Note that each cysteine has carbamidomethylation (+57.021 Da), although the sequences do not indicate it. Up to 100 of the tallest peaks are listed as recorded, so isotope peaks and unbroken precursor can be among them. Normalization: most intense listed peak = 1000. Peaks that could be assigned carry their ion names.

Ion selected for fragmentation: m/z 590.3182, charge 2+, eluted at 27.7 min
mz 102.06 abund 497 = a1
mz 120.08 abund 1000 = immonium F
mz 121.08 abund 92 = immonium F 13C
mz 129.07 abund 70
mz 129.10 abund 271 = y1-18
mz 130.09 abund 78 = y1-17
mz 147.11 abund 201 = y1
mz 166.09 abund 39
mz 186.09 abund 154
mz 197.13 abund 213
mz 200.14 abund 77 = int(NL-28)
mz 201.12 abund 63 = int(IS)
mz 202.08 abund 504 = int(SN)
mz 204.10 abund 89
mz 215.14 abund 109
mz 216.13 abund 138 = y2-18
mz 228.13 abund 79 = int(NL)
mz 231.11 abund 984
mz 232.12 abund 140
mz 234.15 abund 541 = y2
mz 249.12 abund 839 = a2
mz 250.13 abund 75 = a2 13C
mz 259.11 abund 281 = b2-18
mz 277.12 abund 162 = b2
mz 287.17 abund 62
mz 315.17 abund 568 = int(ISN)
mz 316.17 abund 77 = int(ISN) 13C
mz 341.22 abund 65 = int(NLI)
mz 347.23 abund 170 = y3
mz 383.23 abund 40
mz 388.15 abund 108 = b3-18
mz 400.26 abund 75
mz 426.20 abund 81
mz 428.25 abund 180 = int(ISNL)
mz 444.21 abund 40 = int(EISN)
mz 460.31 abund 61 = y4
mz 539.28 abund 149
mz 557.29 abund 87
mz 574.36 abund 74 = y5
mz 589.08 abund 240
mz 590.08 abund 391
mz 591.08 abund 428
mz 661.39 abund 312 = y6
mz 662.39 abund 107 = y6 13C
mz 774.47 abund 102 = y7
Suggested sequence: EFEISNLISK
Confidence in the match: 0.99
Other contenders: none found
Molecular formula: C53H86N12O18
Calculated monoisotopic mass: 1178.6183 Da
Precursor mass error: +3.0 ppm
Matched intensity: 67%
Bond coverage: 8 of 9
Species: Mus musculus
Neutral mass: 1178.622 Da

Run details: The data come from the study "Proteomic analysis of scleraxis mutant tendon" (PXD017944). The sample is from Mus musculus. Sample details: material: plantaris tendon; genotype: scleraxis mutant; treatment: mechanical overload; time: 7 days overload; extract: 4 M guanidine-HCl soluble fraction. enzyme=trypsin. Recorded on Q Exactive.